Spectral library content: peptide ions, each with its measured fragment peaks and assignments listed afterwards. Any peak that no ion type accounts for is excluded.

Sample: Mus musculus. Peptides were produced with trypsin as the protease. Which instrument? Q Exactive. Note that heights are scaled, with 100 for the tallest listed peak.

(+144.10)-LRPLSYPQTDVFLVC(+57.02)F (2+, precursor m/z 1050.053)
(120.081 49) <imm. F>
(133.043 12) <imm. C(cam)>
(136.076 61) <imm. Y>
(145.108 7) <tag ion>
(226.119 12) <internal-PQ>
(233.165 7) <internal-FL-CO>
(251.103 5) <internal-SY>
(260.106 7) <internal-VC(+57.02)>
(261.159 6) <internal-FL>
(308.106 8) <y2-H2O+>
(326.116 20) <y2+>
(414.293 6) <b2+>
(442.192 19) <internal-PQTD>
(550.324 19) <b8++>
(600.849 4) <b9++>
(601.348 4) <b9++ isotope>
(649.353 12) <b10-H2O++>
(658.360 100) <b10++>
(693.452 4) <b5-H2O+>
(707.893 17) <b11++>
(711.464 5) <b5+>
(846.529 19) <a6+>
(874.527 33) <b6+>
(1099.641 6) <b8+>
(1315.711 31) <b10+>
Match probability: 0.99

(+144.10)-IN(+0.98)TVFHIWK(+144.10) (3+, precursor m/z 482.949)
(110.071 85) <imm. H>
(120.081 24) <imm. F>
(145.108 11) <tag ion>
(159.092 5) <imm. W>
(223.155 10) <internal-HI-CO>
(230.198 4) <a1+>
(251.150 6) <internal-HI>
(257.140 4) <internal-FH-CO>
(258.193 8) <b1+>
(285.134 8) <internal-FH>
(291.215 51) <y1+>
(364.222 8) <y4++>
(373.220 24) <b2+>
(398.218 3) <internal-FHI>
(429.235 5) <b6++>
(437.757 2) <y5++>
(456.258 8) <b3-H2O+>
(460.268 12) <y2-NH3+>
(474.268 19) <b3+>
(477.294 100) <y2+>
(485.252 2) <internal-TVFH>
(545.343 7) <a4+>
(555.326 11) <b4-H2O+>
(573.337 31) <b4+>
(590.379 36) <y3+>
(595.327 2) <y8++>
(692.411 19) <a5+>
(702.395 3) <b5-H2O+>
(720.406 44) <b5+>
(727.438 8) <y4+>
(829.470 3) <a6+>
(857.463 3) <b6+>
(874.507 4) <y5+>
Match probability: 0.99

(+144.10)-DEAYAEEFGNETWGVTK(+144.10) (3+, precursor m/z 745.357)
(102.055 10) <imm. E>
(120.081 44) <imm. F>
(136.076 39) <imm. Y>
(145.108 37) <tag ion>
(159.092 47) <imm. W>
(226.082 7) <internal-NE-H2O>
(244.092 8) <internal-NE>
(260.137 14) <b1+>
(291.215 100) <y1+>
(389.179 17) <b2+>
(392.262 57) <y2+>
(460.216 49) <b3+>
(491.331 15) <y3+>
(548.352 68) <y4+>
(595.285 20) <a4+>
(623.279 54) <b4+>
(694.317 39) <b5+>
(734.432 27) <y5+>
(823.359 37) <b6+>
(952.401 32) <b7+>
Match probability: 0.99

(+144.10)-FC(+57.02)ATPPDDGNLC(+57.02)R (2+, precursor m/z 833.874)
(133.043 4) <imm. C(cam)>
(145.108 39) <tag ion>
(158.092 7) <y1-NH3+>
(175.119 30) <y1+>
(264.183 12) <a1+>
(285.155 5) <internal-GNL>
(287.099 4) <internal-DGN>
(292.177 29) <b1+>
(310.139 6) <internal-PPD>
(318.123 14) <y2-NH3+>
(328.113 5) <internal-PDD>
(335.149 9) <y2+>
(424.214 19) <a2+>
(425.166 16) <internal-PPDD>
(431.207 6) <y3-NH3+>
(448.236 5) <y3+>
(452.208 43) <b2+>
(482.189 5) <internal-PPDDG>
(495.251 12) <a3+>
(499.176 6) <internal-PDDGN>
(523.245 30) <b3+>
(545.250 6) <y4-NH3+>
(596.232 7) <internal-PPDDGN>
(602.272 4) <y5-NH3+>
(606.284 22) <b4-H2O+>
(619.298 100) <y5+>
(624.293 7) <b4+>
(717.302 3) <y6-NH3+>
(734.325 45) <y6+>
(849.353 11) <y7+>
(929.382 4) <y8-NH3+>
(946.404 13) <y8+>
(1025.446 8) <y9-H2O+>
(1026.435 10) <y9-NH3+>
(1043.457 46) <y9+>
(1144.507 6) <y10+>
(1215.548 8) <y11+>
(1375.579 7) <y12+>
Match probability: 0.99

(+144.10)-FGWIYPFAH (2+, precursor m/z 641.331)
(110.071 48) <imm. H>
(120.081 44) <imm. F>
(136.076 44) <imm. Y>
(145.108 24) <tag ion>
(156.077 100) <y1+>
(159.092 19) <imm. W>
(209.103 13) <y2-H2O+>
(217.133 10) <internal-PF-CO>
(227.114 38) <y2+>
(245.128 14) <internal-PF>
(316.166 12) <internal-PFA>
(349.197 9) <b2+>
(471.235 28) <y4+>
(507.284 50) <a3+>
(535.278 68) <b3+>
(620.367 17) <a4+>
(648.363 70) <b4+>
(811.429 22) <b5+>
Match probability: 0.99

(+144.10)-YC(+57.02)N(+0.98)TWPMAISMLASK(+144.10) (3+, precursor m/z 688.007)
(104.053 7) <imm. M>
(136.076 12) <imm. Y>
(145.108 18) <tag ion>
(159.092 21) <imm. W>
(191.085 7) <internal-SM-CO>
(201.106 13) <internal-PM-CO>
(219.080 7) <internal-SM>
(229.101 20) <internal-PM>
(254.150 8) <internal-AIS-H2O>
(272.160 6) <internal-AIS>
(291.215 51) <y1+>
(300.137 27) <internal-PMA>
(308.174 6) <b1+>
(378.247 81) <y2+>
(431.273 7) <y3-H2O+>
(449.284 88) <y3+>
(468.203 11) <b2+>
(562.368 52) <y4+>
(583.231 39) <b3+>
(666.268 25) <b4-H2O+>
(684.278 46) <b4+>
(693.409 26) <y5+>
(780.441 49) <y6+>
(842.363 15) <a5+>
(852.347 23) <b5-H2O+>
(870.358 100) <b5+>
(893.526 12) <y7+>
(964.562 9) <y8+>
(1098.449 18) <b7+>
(1169.487 17) <b8+>
Match probability: 0.99